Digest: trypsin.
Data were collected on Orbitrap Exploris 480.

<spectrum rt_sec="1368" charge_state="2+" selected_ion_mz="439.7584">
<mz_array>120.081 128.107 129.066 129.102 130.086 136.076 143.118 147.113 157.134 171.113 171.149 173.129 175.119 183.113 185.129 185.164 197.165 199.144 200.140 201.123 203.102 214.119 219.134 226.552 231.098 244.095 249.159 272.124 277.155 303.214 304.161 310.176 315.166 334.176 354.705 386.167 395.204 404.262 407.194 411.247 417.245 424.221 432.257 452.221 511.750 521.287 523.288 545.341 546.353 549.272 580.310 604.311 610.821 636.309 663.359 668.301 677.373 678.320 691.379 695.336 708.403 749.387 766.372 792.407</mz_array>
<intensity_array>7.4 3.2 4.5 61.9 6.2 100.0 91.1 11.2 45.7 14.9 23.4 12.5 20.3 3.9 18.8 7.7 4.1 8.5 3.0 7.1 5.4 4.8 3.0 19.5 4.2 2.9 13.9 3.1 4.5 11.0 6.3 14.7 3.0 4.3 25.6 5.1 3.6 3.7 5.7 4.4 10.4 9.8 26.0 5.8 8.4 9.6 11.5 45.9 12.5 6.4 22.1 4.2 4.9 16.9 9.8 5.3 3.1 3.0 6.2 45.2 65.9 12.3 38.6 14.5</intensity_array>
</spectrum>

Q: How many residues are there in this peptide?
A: Peptide length = 7 residues.

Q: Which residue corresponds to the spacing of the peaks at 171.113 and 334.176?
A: The observed gap, 163.063, agrees with the residue mass of tyrosine (Y), 163.063.

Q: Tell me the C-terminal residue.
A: Lysine, K.

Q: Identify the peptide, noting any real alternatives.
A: GLYLERK [confident, 99%]

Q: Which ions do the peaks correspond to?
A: 129.102: y1-18 | 130.086: y1-17 | 136.076: imm. Y | 143.118: a2 | 147.113: y1 | 171.113: b2 | 249.159: int. LY-28 | 277.155: int. LY | 303.214: y2 | 334.176: b3 | 354.705: y5^2 | 411.247: y6^2 | 432.257: y3 | 545.341: y4 | 691.379: y5-17 | 708.403: y5

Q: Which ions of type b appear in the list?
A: b2 and b3.

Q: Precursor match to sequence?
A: The calculated value is m/z 439.7584, and the resulting error is +0.1 ppm.